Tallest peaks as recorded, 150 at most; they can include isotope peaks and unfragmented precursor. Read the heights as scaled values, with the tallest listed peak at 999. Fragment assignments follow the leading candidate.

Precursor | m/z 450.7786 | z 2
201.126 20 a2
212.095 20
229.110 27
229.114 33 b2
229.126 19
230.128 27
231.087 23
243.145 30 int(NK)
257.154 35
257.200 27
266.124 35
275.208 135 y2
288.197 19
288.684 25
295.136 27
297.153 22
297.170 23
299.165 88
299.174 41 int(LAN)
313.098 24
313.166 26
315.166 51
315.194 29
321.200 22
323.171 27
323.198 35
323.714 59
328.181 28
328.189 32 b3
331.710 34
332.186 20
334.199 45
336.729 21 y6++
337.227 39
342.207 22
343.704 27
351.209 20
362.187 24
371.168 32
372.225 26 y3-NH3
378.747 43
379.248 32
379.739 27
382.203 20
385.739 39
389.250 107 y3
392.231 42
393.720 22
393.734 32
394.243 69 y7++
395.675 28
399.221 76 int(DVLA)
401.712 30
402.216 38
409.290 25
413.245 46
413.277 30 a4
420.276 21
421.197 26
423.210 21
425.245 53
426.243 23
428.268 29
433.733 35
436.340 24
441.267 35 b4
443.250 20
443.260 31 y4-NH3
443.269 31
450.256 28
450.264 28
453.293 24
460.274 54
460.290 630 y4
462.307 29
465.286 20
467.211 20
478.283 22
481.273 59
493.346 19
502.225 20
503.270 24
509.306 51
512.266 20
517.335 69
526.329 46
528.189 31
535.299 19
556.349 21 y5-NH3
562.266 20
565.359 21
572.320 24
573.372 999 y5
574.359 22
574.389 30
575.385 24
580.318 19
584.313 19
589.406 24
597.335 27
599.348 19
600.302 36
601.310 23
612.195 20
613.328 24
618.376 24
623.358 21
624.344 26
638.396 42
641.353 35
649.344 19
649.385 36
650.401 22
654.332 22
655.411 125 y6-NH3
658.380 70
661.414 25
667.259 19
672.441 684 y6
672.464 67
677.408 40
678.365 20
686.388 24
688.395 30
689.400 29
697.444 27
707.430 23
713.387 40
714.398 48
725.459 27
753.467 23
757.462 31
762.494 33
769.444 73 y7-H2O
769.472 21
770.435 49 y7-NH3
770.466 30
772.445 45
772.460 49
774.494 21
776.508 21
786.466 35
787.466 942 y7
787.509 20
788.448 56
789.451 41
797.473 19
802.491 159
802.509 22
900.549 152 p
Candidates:
1. LDVLANKK (99%)
Mods: none
Monoisotopic mass: 899.5440 Da
Precursor mass error: -1.5 ppm
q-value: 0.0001

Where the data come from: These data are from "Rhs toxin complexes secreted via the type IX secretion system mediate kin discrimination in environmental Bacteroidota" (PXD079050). Taxon: Chryseobacterium nematophagum. Experimental condition: material: culture supernatant (secreted proteins); genotype: wild type; time: overnight culture; extract: TCA precipitation. Enzymatic digestion was performed using trypsin. Measured on timsTOF HT.